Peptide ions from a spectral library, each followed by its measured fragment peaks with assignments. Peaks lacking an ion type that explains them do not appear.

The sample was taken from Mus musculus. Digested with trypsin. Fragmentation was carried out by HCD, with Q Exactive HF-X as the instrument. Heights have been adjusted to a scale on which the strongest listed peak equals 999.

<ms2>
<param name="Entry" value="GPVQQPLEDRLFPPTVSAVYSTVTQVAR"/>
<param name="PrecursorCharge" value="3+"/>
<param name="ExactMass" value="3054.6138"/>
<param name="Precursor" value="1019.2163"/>
<mz>226.118 226.155 228.135 257.124 325.187 382.210 493.240 510.268 574.322 673.392 774.438 838.453 861.483 958.492 964.476 1024.539 1123.611 1194.631 1264.643 1273.685 1281.670 1329.197 1337.718 1352.725 1380.730 1578.826 1675.904</mz>
<intensity>209 123 111 91 108 169 93 148 122 104 129 733 343 123 91 635 261 163 85 999 334 90 193 159 698 138 202</intensity>
<ion>"QP internal" "a3" "VQ internal" "QQ internal" "PVQ internal" "b4" "b5-NH3" "b5" "y5" "y6" "y7" "b15++" "y8" "b18-NH3++" "b9" "y9" "y10" "y11" "y12-NH3" "y23++" "y12" "y24-NH3++" "y24++" "a12" "b12" "y15" "b15"</ion>
</ms2>
Confidence: 99%

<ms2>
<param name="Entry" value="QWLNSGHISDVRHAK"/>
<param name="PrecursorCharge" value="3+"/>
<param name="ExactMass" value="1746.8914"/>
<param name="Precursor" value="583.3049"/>
<mz>129.102 130.086 147.112 201.123 218.149 287.148 297.134 298.116 305.691 403.190 577.299 603.816 604.314 610.379 652.326 660.836 668.309 708.865 717.382 725.399 805.372 812.431 925.519</mz>
<intensity>999 472 367 151 132 248 157 178 353 415 841 279 355 520 262 905 194 187 628 191 264 762 537</intensity>
<ion>"y1-H2O" "y1-NH3" "y1" "y2-NH3" "y2" "a2" "b2-H2O" "b2-NH3" "y5++" "b7-H2O++" "precursor-H2O+++" "y11++" "y11++ isotope" "y5" "y12-NH3++" "y12++" "b6-H2O" "y13-NH3++" "y13++" "y6" "b7-H2O" "y7" "y8"</ion>
</ms2>
Confidence: 99%